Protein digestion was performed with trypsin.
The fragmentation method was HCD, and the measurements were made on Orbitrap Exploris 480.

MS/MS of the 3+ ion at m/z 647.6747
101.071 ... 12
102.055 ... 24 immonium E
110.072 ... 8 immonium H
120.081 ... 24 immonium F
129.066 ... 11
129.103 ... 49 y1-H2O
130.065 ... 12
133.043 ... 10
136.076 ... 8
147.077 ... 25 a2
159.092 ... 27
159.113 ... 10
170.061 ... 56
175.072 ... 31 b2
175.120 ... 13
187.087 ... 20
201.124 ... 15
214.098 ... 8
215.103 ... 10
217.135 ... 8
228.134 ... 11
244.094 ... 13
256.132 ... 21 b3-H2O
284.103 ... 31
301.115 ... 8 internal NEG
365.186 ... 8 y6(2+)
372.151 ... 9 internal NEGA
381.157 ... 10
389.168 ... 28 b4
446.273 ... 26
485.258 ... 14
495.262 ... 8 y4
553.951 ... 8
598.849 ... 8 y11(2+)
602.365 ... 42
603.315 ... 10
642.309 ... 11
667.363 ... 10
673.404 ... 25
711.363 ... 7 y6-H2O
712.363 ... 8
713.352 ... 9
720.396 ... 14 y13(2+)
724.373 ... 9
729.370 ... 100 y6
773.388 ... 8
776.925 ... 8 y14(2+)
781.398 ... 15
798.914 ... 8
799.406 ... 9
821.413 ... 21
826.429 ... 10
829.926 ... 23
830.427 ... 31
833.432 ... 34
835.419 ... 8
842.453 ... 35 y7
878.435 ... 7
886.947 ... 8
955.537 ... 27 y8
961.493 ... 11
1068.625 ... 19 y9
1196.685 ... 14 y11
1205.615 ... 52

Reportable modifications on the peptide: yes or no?
None.

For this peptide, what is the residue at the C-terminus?
K, that is, lysine.

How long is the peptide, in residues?
Peptide length = 18 residues.

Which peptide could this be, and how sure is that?
SSVDINEGALLLPHFNSK (confidence 0.99)

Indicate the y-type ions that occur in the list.
y4, y6, y7, y8, y9, y11, y13 and y14.